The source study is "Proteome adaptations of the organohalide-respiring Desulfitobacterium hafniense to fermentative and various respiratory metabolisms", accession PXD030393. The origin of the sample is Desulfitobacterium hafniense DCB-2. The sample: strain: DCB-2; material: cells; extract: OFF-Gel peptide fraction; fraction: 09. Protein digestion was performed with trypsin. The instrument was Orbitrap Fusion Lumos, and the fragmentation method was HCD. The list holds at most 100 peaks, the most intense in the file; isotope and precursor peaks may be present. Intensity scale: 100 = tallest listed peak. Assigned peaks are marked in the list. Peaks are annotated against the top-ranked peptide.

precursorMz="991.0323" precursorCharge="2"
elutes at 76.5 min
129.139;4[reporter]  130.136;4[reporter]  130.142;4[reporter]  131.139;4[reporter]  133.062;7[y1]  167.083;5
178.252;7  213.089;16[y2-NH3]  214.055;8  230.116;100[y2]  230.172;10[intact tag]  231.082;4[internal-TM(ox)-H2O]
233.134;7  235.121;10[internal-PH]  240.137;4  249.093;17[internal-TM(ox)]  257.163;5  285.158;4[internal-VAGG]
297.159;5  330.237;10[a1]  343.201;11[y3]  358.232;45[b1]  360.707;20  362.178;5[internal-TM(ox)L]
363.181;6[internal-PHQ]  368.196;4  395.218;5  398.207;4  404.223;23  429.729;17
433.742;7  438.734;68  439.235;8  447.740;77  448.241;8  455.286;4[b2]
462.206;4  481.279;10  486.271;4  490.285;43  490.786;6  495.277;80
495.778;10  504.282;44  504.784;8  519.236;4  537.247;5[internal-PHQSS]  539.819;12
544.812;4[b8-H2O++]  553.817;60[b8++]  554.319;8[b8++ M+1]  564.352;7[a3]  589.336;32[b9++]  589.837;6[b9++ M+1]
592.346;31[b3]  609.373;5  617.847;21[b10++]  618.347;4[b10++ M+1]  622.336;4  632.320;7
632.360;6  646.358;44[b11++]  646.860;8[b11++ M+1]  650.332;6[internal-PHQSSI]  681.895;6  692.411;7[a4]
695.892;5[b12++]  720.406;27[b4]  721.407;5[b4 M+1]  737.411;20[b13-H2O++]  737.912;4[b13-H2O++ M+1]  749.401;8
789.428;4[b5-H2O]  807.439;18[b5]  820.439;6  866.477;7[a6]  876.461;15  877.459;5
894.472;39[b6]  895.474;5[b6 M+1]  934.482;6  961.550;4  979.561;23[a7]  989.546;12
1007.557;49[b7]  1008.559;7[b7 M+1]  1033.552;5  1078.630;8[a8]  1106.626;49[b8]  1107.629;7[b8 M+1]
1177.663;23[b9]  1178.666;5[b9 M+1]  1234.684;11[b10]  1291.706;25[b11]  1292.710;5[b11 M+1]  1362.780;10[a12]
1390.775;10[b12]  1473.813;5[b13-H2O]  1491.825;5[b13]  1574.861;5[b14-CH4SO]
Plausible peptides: {"(tmt)-QPHQSSIVAGGVTM(ox)LPN": "99%"}
Modifications: a TMT 6/10/11-plex tag on the N-terminus and oxidation on M14 | Chemical formula: C82[13C]4H142N23[15N]O27S | Mass error: +10.0 ppm | Bonds covered: 16 of 16 | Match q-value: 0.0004 | Protein match: Hydrogen:quinone oxidoreductase (Dhaf_2742, B8FWF6) | Location: 195-211 | Protein's organism: Desulfitobacterium hafniense | Precursor neutral mass: 1980.050 Da | Termini: one end was not made by the enzyme | Order not shown by the fragments: none